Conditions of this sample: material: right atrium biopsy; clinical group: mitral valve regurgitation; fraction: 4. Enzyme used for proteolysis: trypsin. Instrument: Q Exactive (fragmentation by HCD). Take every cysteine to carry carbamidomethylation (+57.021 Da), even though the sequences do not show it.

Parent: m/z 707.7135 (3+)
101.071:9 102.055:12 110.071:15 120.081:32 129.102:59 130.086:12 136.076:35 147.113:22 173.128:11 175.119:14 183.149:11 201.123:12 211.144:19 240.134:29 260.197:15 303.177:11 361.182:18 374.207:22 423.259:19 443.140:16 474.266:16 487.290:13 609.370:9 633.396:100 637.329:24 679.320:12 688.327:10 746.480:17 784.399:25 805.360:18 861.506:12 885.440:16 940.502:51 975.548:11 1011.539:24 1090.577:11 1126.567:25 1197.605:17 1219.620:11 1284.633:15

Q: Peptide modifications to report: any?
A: No modifications to list.

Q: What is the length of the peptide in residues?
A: A total of 17 residues.

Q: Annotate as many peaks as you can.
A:
- 633.40: y5
- 129.10: y1-18
- 136.08: imm. Y
- 120.08: imm. F
- 240.13: b2-18
- 147.11: y1
- 374.21: internal-PLY
- 423.26: y3
- 211.14: internal-IP
- 746.48: y6
- 260.20: y2
- 487.29: internal-IPLY
- 102.06: a1
- 130.09: y1-17
- 679.32: b11-18^2
- 861.51: y7
- 975.55: y8
- 1219.62: y10
- 1090.58: y9
- 183.15: internal-IP-28
- 688.33: b11^2
- 609.37: b5-18
- 101.07: imm. Q

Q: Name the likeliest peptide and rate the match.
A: EKQKLFQEDNDIPLYLK
Probability: 99%